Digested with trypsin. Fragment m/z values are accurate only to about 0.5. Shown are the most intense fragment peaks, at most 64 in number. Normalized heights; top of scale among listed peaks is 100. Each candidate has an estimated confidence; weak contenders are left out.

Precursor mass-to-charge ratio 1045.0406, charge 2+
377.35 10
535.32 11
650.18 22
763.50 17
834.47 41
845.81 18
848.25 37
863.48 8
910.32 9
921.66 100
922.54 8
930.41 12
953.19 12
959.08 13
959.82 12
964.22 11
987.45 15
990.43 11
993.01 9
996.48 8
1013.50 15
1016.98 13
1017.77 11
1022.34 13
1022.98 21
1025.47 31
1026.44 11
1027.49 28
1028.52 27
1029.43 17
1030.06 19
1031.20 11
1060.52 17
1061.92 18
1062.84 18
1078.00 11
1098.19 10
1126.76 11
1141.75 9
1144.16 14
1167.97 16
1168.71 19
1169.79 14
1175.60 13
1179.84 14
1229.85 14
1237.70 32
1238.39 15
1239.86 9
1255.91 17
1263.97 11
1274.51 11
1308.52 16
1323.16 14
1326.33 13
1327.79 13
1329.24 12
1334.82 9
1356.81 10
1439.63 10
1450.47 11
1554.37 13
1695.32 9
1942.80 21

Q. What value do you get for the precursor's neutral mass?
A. A neutral mass of 2088.067 Da follows from (m/z − 1.00728) × 2.

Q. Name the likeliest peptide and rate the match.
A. DSPILILDEATSALDSATEK
Certainty: fairly high, 90%

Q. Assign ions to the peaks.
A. 377.35 y3, 535.32 y5, 650.18 y6, 763.50 y7, 834.47 y8, 921.66 y9, 1022.34 y10, 996.48 b9, 1168.71 b11, 1255.91 b12, 1237.70 b12-H2O, 922.54 y9 isotope, 1169.79 b11 isotope